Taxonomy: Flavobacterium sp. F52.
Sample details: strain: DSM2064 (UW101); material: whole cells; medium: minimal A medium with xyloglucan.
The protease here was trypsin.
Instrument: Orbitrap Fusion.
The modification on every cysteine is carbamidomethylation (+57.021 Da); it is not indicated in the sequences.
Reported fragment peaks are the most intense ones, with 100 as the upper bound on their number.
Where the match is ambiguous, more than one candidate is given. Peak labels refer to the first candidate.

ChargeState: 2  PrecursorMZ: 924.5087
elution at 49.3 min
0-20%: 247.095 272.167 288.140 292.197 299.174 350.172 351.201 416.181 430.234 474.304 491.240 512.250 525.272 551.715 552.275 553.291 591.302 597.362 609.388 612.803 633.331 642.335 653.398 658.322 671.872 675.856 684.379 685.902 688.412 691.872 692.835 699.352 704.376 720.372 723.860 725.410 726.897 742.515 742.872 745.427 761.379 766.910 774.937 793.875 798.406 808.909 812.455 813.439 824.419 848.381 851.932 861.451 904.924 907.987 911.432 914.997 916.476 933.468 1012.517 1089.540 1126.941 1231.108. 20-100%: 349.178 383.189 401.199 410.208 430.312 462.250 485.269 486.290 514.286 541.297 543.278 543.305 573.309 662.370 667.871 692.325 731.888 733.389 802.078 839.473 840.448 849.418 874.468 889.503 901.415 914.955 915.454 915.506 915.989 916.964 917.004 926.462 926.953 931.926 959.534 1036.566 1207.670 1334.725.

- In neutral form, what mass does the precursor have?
  Multiplying (m/z − 1.00728) by 2 gives a neutral mass of 1847.003 Da.

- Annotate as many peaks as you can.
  {"y3+ +DSK": 349.178, "y4+ +I": 462.250, "y6+ +SI": 662.370, "y8+ +QV": 889.503, "y9+ +F": 1036.566, "y12+ +QGL": 1334.725, "y12++": 667.871, "b4+": 401.199, "b5+ +I": 514.286, "b6+ +Q": 642.335, "b8+ +GL": 812.455, "b9+ +F": 959.534, "b4-H2O+": 383.189, "a5+": 486.290, "prec-H2O++": 915.506, "prec-NH3++": 915.989}

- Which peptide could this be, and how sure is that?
  AVTEIQGLFQVSIIDSK, 99%

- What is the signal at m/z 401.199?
  The ion at m/z 401.199 is b4+, corresponding to the first 4 residues (AVTE), charge 1+.